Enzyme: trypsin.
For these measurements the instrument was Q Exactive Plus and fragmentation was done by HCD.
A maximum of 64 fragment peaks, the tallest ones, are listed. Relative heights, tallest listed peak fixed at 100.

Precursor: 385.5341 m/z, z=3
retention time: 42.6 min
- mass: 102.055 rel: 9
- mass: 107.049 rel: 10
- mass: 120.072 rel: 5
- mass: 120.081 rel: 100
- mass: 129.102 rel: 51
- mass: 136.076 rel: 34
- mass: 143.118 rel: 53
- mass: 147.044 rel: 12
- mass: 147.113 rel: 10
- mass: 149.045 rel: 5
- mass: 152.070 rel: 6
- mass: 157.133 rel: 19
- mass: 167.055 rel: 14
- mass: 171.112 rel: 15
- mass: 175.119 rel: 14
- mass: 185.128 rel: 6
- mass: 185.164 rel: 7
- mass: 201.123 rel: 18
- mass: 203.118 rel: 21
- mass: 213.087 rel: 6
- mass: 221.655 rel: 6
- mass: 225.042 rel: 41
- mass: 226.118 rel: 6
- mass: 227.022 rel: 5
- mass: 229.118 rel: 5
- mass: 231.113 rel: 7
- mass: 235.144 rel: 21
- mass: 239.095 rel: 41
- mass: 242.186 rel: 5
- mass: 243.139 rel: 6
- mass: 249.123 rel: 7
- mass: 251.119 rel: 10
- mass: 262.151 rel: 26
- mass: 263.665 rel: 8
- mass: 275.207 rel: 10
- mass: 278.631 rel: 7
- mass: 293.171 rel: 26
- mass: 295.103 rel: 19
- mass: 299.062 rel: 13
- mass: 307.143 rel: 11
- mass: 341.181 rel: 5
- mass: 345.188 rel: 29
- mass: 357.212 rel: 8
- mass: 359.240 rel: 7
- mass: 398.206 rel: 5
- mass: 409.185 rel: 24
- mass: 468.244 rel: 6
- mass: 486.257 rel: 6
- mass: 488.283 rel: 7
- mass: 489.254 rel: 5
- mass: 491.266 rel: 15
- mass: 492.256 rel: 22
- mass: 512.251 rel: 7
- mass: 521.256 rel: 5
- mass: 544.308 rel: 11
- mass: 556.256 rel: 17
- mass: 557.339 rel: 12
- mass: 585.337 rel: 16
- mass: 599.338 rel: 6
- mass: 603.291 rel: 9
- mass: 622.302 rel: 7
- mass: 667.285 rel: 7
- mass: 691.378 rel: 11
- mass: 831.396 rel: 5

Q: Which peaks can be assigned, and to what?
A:
175.12	y1
262.15	y2
409.19	y3
556.26	y4
278.63	y4^2
521.26	y8^2
242.19	b2
357.21	b3
599.34	b5
345.19	y3-CH4SO
492.26	y4-CH4SO
667.29	y5-H2O
489.25	y8-CH4SO^2
512.25	y8-H2O^2
486.26	internal KDLE
102.06	imm E
120.08	imm F

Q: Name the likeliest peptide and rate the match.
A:
1. LKDLEFM(ox)SR (secure, 99%)

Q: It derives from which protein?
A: Obg-like ATPase 1 (AXG93_4905s1210, A0A176VJC2), residues 1556 to 1564; the same sequence is also encoded elsewhere (other genes: 1).

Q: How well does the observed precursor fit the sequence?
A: Against the calculated m/z of 385.5340, the error is +0.3 ppm.

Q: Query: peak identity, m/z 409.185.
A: m/z 409.185 is due to y3, that is, the last 3 residues (MSR), charge 1+.